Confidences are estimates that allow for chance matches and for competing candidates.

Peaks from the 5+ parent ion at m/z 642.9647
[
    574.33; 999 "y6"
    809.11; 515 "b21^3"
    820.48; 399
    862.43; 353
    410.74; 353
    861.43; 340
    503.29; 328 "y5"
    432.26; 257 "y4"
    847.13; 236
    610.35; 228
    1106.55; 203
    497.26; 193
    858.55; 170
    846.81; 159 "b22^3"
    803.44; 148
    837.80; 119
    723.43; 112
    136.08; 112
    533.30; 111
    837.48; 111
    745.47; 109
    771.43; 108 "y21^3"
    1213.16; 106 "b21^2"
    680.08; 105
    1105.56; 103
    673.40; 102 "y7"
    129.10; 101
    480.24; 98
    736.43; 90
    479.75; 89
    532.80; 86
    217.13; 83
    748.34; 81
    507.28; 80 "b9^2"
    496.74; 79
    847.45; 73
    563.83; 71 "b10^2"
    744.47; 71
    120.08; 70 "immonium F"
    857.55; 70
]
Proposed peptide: ITSKEVQINIFEIKRPEVDANLVAASVAR
Est. probability: 0.90
PTMs: none | Monoisotopic mass: 3209.7772 Da | Intensity explained: 39% | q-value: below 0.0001 | Protein: Small ribosomal subunit protein uS3 (rpsC, F0REZ8)

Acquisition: Species in the dataset: Cellulophaga lytica and Pseudosulfitobacter pseudonitzschiae. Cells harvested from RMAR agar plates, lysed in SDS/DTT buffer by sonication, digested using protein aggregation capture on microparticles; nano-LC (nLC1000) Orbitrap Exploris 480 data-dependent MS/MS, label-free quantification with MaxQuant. enzyme=trypsin. Run on Orbitrap Exploris 480, fragmented with HCD.